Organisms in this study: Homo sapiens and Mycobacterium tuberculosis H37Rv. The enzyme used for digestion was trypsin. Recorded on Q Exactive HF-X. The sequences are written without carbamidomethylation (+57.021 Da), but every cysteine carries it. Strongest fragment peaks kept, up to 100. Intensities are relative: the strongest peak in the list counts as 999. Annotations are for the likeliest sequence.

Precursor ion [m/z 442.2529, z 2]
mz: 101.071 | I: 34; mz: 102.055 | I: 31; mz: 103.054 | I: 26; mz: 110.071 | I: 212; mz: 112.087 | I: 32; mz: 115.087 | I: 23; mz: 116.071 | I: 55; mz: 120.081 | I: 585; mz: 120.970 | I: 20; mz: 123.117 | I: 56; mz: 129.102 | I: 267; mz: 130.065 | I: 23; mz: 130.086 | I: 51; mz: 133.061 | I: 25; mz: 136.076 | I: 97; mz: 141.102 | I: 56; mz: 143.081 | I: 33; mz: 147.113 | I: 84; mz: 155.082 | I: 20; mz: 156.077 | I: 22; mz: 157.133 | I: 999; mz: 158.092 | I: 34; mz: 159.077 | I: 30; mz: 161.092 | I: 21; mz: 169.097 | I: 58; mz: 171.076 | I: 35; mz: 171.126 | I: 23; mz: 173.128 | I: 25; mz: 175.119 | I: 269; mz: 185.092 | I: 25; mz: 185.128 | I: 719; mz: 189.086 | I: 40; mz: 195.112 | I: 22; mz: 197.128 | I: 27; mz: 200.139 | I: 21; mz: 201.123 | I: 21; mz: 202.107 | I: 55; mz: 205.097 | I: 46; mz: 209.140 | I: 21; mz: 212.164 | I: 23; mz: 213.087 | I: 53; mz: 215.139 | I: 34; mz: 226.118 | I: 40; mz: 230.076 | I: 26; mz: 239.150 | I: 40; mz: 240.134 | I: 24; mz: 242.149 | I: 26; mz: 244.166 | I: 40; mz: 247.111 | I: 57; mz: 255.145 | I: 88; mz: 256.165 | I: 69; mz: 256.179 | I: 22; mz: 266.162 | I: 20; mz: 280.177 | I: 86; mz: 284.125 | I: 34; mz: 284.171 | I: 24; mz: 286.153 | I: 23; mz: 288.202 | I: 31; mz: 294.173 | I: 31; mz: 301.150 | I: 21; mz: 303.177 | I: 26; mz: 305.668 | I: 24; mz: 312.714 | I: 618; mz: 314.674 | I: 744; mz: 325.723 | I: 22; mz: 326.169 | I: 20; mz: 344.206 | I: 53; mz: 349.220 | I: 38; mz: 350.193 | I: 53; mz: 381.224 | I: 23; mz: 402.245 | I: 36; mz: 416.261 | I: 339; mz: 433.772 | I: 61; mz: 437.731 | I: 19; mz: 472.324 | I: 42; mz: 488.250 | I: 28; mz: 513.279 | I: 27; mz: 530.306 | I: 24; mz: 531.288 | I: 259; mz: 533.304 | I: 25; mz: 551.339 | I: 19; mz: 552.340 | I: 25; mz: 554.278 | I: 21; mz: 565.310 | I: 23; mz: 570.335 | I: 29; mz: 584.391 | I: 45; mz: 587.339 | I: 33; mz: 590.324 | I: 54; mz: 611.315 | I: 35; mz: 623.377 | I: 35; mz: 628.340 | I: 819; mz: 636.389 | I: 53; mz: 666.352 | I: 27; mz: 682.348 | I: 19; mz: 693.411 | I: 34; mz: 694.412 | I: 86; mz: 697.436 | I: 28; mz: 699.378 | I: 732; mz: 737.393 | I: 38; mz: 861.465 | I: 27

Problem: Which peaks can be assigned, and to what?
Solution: 175.119 y1 +R | 303.177 y2 +Q | 416.261 y3 +L | 531.288 y4 +D | 628.340 y5 +P | 314.674 y5 2+ | 699.378 y6 +A | 350.193 y6 2+ | 185.128 b2 +AI | 256.165 b3 +A | 158.092 y1-NH3 | 286.153 y2-NH3 | 513.279 y4-H2O | 611.315 y5-NH3 | 305.668 y5-H2O 2+ | 682.348 y6-NH3 | 157.133 a2 | 141.102 int AP-CO | 169.097 int AP | 185.092 int PD-CO | 213.087 int PD | 242.149 int LQ | 284.125 int APD | 326.169 int PDL | 101.071 Q immonium | 112.087 R-NH3 immonium

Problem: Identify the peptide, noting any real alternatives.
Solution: AIAPDLQR (prob. 0.99)

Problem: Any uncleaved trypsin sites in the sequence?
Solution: There are none.

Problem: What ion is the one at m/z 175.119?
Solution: Peak m/z 175.119 -> y1: the last residue (R), charge 1+.

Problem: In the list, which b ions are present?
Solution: b2 and b3.